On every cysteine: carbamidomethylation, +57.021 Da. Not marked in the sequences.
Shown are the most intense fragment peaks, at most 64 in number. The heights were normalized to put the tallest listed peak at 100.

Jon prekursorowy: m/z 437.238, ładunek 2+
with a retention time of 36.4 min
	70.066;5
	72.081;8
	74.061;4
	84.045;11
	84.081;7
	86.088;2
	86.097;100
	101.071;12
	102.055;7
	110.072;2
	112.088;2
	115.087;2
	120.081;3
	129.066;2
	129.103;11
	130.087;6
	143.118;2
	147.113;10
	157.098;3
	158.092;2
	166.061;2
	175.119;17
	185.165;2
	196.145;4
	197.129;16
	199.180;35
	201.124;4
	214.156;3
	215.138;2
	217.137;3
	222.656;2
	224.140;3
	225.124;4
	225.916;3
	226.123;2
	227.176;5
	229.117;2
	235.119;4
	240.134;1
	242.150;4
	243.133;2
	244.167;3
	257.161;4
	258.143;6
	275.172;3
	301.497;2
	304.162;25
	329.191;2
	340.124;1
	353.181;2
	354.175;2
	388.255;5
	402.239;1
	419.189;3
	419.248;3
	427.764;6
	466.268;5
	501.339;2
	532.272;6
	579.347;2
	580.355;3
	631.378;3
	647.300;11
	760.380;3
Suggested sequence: LLDLDER
P(correct): 0.99
Competing matches: none in contention
Modifications: none; Chemical formula: C37H64N10O14; Calculated mass: 872.4603 Da; Share of listed intensity explained: 55%; Neutral mass: 872.461 Da
Ions assigned: {"L/I immonium": 86.10, "a2": 199.18, "y2": 304.16, "y1": 175.12, "y5": 647.30, "E-H2O immonium": 84.05, "E immonium": 102.06, "y4": 532.27, "b2": 227.18, "internal-LD-CO": 201.12, "y3": 419.19, "y6": 760.38, "internal-LD": 229.12, "y1-NH3": 158.09, "R-NH3 immonium": 112.09}

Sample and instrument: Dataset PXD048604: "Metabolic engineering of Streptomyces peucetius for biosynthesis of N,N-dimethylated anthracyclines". In terms of species, the sample is from Streptomyces peucetius subsp. caesius. Enzymatic digestion was performed using trypsin. Data were collected with HCD fragmentation on Q Exactive HF.